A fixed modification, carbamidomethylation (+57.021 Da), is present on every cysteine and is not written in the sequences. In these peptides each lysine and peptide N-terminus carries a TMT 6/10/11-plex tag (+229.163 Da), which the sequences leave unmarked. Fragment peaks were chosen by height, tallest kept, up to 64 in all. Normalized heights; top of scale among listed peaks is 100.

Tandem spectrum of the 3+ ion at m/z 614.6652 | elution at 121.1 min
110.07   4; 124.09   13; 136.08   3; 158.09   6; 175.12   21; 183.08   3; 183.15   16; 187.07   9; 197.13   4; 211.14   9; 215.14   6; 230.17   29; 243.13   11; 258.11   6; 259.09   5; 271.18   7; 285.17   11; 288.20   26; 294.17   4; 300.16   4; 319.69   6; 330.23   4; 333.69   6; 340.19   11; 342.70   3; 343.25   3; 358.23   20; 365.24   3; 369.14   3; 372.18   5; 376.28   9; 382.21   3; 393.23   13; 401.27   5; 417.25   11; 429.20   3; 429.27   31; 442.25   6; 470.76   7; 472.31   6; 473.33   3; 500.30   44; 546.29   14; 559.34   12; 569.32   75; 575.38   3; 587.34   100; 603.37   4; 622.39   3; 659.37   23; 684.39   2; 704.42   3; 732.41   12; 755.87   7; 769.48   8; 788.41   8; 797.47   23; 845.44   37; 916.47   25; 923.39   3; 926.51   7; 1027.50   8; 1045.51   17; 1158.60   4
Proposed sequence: QAASPLEAGELEELR (confidence 99%)
PTMs: only the fixed ones
From protein: Nuclear mitotic apparatus protein 1 (NUMA1, A0A0B8RSH5)
Taxon: Sus scrofa
Measured neutral mass: 1840.974 Da
Fragment ions: [(175.12, "y1 +R"), (288.20, "y2 +L"), (417.25, "y3 +E"), (546.29, "y4 +E"), (659.37, "y5 +L"), (788.41, "y6 +E"), (845.44, "y7 +G"), (916.47, "y8 +A"), (1045.51, "y9 +E"), (1158.60, "y10 +L"), (358.23, "b1 +Q"), (429.27, "b2 +A"), (500.30, "b3 +A"), (587.34, "b4 +S"), (684.39, "b5 +P"), (797.47, "b6 +L"), (926.51, "b7 +E"), (158.09, "y1-NH3"), (271.18, "y2-NH3"), (1027.50, "y9-H2O"), (569.32, "b4-H2O"), (330.23, "a1"), (401.27, "a2"), (472.31, "a3"), (559.34, "a4"), (769.48, "a6"), (183.15, "internal PL-CO"), (187.07, "internal GE"), (211.14, "internal PL"), (215.14, "internal LE-CO"), (243.13, "internal LE"), (258.11, "internal EAG"), (259.09, "internal EE"), (300.16, "internal GEL"), (340.19, "internal PLE"), (372.18, "internal ELE"), (429.20, "internal GELE"), (230.17, "cleaved tag")]

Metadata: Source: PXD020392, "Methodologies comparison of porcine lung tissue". This one is from Sus scrofa domesticus. Digestion was done with trypsin. Peptides were fragmented with HCD and the spectra were recorded on Orbitrap Fusion Lumos.